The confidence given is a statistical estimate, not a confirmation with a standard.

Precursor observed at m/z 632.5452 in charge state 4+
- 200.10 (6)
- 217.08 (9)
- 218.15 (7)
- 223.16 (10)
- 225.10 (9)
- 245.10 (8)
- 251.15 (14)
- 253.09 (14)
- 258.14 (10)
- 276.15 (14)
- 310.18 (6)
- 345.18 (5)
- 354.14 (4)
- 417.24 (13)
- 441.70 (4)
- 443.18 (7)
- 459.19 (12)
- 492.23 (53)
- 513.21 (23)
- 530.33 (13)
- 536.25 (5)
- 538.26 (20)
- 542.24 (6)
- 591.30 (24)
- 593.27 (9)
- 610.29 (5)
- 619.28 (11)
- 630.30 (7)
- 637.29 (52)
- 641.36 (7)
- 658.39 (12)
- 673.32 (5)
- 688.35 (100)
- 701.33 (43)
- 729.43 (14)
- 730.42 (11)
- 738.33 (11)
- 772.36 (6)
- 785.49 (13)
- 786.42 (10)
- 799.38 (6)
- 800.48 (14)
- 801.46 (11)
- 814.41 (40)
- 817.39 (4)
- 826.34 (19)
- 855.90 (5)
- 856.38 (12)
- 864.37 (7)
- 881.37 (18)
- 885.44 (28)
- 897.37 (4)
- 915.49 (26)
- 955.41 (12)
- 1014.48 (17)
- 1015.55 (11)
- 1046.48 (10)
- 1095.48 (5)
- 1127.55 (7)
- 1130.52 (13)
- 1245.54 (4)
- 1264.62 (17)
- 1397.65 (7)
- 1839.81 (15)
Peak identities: 217.08 is internal TD, 225.10 is internal SH, 253.09 is internal HD, 258.14 is y2-H2O, 276.15 is y2, 354.14 is internal SHE, 443.18 is internal PTDE, 492.23 is y4, 513.21 is internal PYHD, 538.26 is b5, 542.24 is internal PVSEE, 591.30 is y5, 688.35 is y6, 701.33 is b6, 799.38 is y7-H2O, 814.41 is b7, 817.39 is y7, 855.90 is b15++, 885.44 is b8, 1127.55 is b10-H2O, 1130.52 is y10, 1245.54 is y11, 1264.62 is b11-H2O, 1397.65 is b12, 1839.81 is b16
Peptide: ALSHEYLAPYHDPTDEPVSEEK
Match probability: 99%
Also possible: none
Modifications: none
Monoisotopic mass: 2526.1551 Da
Error: -1.3 ppm
Backbone bonds with an ion: 11 of 21
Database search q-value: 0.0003
From protein: Mitogen-activated protein kinase (SMACR_09127, A0A8S8ZEY7)
Protein positions: 293-314
Residues whose order the peaks leave open: A1-E5, P9-H11, P13-D15, S19-E20, E21-K22

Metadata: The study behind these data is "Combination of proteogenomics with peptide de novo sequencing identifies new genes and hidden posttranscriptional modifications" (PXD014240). Organism: Sordaria macrospora. Recorded for this sample: strain: R19027 (wild type); genotype: wild type; genome: PRJNA391581; material: mycelium; time: 7 days; medium: BMM liquid medium; method: trypsin digestion, pH 8. The digesting enzyme was trypsin.